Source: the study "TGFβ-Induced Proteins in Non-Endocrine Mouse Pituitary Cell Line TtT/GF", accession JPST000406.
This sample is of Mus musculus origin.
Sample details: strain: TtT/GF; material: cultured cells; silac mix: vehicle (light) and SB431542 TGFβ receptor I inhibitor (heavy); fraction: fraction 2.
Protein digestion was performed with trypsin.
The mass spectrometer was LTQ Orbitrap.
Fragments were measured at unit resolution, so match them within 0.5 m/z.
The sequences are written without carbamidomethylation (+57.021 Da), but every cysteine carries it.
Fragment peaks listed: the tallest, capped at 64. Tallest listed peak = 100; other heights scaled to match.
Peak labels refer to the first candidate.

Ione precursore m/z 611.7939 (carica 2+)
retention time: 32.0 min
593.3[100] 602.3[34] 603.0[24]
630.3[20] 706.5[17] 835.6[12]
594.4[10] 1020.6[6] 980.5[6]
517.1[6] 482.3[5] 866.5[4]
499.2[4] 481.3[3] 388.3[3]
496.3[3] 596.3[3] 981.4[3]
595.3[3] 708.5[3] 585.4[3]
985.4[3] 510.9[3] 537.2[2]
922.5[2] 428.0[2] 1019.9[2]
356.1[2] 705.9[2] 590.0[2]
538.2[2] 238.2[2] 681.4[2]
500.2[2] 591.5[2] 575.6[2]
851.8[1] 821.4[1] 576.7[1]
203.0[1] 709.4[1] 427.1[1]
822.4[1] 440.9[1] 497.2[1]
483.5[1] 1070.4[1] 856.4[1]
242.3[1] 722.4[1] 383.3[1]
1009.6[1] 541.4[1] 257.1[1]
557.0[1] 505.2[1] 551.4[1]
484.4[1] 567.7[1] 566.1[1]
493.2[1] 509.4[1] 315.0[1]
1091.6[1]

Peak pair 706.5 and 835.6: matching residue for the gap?
The residue mass of glutamate (E) is 129.0, which matches the gap of 129.1.

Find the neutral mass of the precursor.
1221.573 Da, which is the difference m/z − 1.00728 multiplied by 2.

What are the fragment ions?
496.3 (y4); 593.3 (y5 +P); 706.5 (y6 +I); 835.6 (y7 +E); 482.3 (y8++ +Q); 1020.6 (y9 +G); 510.9 (y9++); 388.3 (b4); 517.1 (b5 +E); 630.3 (b6 +I); 985.4 (b9 +PEE); 499.2 (b5-H2O); 603.0 (precursor-H2O++); 497.2 (y4 isotope); 594.4 (y5 isotope)

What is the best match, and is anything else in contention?
MAGQEIPEEGR[Label:13C(6)]
Certainty: very strong, 99%
Alternative assignments: none

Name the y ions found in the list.
y4, y5, y6, y7, y8 and y9.

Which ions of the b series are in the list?
b4, b5, b6 and b9.

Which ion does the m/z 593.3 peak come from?
The ion y5 gives the peak at m/z 593.3; it corresponds to the last 5 residues (PEEGR), charge 1+.